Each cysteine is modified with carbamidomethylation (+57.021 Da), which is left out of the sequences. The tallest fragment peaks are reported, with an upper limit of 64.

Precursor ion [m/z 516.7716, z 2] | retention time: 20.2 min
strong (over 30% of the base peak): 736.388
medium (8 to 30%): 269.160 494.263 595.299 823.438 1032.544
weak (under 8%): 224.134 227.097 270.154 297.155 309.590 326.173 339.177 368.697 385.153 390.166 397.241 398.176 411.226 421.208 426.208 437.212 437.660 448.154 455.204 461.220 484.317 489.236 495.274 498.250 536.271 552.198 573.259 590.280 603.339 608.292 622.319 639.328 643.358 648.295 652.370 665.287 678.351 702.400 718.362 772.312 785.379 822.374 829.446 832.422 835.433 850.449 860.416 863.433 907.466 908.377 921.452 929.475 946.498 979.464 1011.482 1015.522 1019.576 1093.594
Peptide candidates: {"NT(-h2o)VPEVYTK": "80%"}
Explained peaks: 736.39 is y6, 269.16 is a3, 411.23 is y3, 297.16 is b3, 368.70 is y6^2, 785.38 is b7, 639.33 is y5, 326.17 is internal-VPE, 489.24 is internal-PEVY, 622.32 is b6, 590.28 is internal-PEVYT

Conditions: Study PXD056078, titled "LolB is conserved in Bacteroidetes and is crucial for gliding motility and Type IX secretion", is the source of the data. Sampled organism(s): Flavobacterium johnsoniae. Enzymatic digestion was performed using trypsin. Instrument for these spectra: timsTOF Pro.